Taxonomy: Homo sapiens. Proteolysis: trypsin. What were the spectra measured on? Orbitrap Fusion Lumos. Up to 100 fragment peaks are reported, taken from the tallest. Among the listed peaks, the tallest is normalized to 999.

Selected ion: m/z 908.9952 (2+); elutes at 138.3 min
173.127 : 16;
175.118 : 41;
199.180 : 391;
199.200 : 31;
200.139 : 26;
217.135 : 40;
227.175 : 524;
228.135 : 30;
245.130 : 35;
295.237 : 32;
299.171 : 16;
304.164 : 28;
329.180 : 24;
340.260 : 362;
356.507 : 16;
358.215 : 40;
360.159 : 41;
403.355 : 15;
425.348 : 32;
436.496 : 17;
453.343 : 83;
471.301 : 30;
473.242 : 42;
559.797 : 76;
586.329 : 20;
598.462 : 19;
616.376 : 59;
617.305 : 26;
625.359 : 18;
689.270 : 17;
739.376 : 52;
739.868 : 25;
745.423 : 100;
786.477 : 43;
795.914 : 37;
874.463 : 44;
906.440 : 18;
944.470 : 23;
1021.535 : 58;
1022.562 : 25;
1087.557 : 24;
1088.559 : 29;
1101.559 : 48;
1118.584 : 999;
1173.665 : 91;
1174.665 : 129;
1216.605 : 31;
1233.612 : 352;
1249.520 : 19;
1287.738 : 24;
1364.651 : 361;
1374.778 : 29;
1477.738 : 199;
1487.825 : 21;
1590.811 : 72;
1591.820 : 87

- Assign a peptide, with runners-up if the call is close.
  LIILMDPFEEALKER [very strong, 99%]

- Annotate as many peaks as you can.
  y1 at 175.12; y2 at 304.16; y5 at 616.38; y6 at 745.42; y7 at 874.46; y8 at 1021.54; y9 at 1118.58; y9²⁺ at 559.80; y10 at 1233.61; y10²⁺ at 617.31; y11 at 1364.65; y12 at 1477.74; y12²⁺ at 739.38; y13 at 1590.81; y13²⁺ at 795.91; b2 at 227.18; b3 at 340.26; b4 at 453.34; y9-NH3 at 1101.56; a2 at 199.18; a4 at 425.35; int. LM-CO at 217.14; int. LM at 245.13; int. ILM at 358.22; int. LMD at 360.16; int. IILM at 471.30; int. ILMD at 473.24; y13 M+1 at 1591.82